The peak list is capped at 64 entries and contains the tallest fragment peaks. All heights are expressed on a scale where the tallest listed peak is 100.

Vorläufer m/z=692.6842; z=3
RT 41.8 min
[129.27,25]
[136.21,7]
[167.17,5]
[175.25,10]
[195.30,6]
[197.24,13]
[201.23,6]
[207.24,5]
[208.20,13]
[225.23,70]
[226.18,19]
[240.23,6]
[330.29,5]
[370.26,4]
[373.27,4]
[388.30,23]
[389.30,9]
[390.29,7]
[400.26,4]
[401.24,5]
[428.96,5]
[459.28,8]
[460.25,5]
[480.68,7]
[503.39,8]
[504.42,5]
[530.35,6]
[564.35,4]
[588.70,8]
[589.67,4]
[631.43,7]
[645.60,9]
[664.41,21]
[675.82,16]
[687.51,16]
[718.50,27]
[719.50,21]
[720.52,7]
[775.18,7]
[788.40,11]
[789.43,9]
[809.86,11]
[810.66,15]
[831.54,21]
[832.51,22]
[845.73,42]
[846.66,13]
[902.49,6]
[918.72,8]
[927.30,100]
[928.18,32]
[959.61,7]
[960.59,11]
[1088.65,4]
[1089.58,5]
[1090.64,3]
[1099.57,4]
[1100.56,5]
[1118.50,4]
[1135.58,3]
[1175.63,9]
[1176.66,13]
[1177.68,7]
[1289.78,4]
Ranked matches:
- SHYAAEEISEKLSQLQSR, 0.99
Monoisotopic mass: 2075.0283 Da
Error: +1.2 ppm
Backbone bonds with an ion: 14 of 17
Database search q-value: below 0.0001
Protein match: Spectrin beta chain (Sptbn2, Q68FG2)
Location: 1977-1994
Species: Mus musculus
Assigned peaks: b2 at 225.23, y6 at 718.50, b3 at 388.30, y7 at 831.54, a2 at 197.24, b2-NH3 at 208.20, b7 at 788.40, y14++ at 809.86, a9 at 960.59, y1 at 175.25, y10 at 1175.63, y10++ at 588.70, b4 at 459.28, y4 at 503.39, y5 at 631.43, y8 at 959.61, imm Y at 136.21, b5 at 530.35, b6++ at 330.29, b2-H2O at 207.24, y9 at 1088.65, b3-H2O at 370.26, b10-H2O at 1099.57, y3-NH3 at 373.27

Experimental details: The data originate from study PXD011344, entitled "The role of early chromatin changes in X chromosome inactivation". The sample was prepared from Mus musculus. The study examines the order of chromatin and transcription changes during X chromosome loss of activity, induced by doxycycline-driven Xist expression in female mouse embryonic stem cells. To find HDAC3 interaction partners, anti-FLAG immunoprecipitations from endogenously 3xFLAG-tagged HDAC3 cells were compared with untagged parental cells by label-free mass spectrometry, in five replicates each. Nuclear extracts, anti-FLAG M2 magnetic bead IP, on-bead trypsin/LysC digestion, C18 StageTip desalting; nano-LC on 50 cm C18 column, 100 min gradient, Orbitrap Fusion with HCD fragmentation and ion trap MS2; label-free quantification. Sample conditions: strain: TX1072 female embryonic stem cell line or derived clone; material: embryonic stem cell nuclear extract; extract: anti-FLAG immunoprecipitation, on-bead digest. Proteins were proteolysed with trypsin. The fragmentation method was HCD, and the measurements were made on Orbitrap Fusion. MS2 resolution: low (0.5 m/z tolerance).